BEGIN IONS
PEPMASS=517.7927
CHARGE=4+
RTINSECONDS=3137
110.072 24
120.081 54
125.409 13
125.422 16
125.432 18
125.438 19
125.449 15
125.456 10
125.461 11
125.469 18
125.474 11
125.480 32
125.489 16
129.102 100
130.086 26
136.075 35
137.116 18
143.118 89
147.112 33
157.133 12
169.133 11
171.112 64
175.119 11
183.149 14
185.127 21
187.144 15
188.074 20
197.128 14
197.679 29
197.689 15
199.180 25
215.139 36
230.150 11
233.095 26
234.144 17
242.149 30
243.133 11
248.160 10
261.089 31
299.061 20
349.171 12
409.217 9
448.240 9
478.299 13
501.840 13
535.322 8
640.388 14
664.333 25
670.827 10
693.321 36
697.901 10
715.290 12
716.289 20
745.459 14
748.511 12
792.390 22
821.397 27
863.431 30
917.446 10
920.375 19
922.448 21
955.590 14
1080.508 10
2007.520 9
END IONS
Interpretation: MEIATKDPLNPIKQDVKK
Probability correct: 90%
Modifications: none | Formula: C91H158N24O28S | Calculated monoisotopic mass: 2067.1398 Da | Error: +0.9 ppm | Explained intensity: 22% | Bond coverage: 8 of 17 | Species: Homo sapiens | Measured neutral mass: 2067.142 Da | Order not shown by the fragments: M1-E2, I3-K6, P8-L9, P11-I12, K13-D15, V16-K17
Assigned peaks: 125.43 = y3³⁺ | 129.10 = y1-H2O | 130.09 = y1-NH3 | 147.11 = y1 | 233.10 = a2 | 261.09 = b2 | 478.30 = y8²⁺ | 535.32 = y9²⁺ | 640.39 = y11²⁺ | 697.90 = y12²⁺ | 745.46 = y6 | 955.59 = y8
Probably mixed in: GLAVNMVDSK (2+, m/z 517.27): 171.11 = b2 | 234.14 = y2 | 242.15 = b3 | 349.17 = y3 | 448.24 = y4 | 693.32 = y6 | 792.39 = y7 | 863.43 = y8

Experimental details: Sample organism: Homo sapiens. Sample conditions: material: Burkitt lymphoma cells; extract: whole proteome; method: Q Exactive LC-MS/MS. Peptides were generated by digestion with trypsin. The fragmentation method was HCD.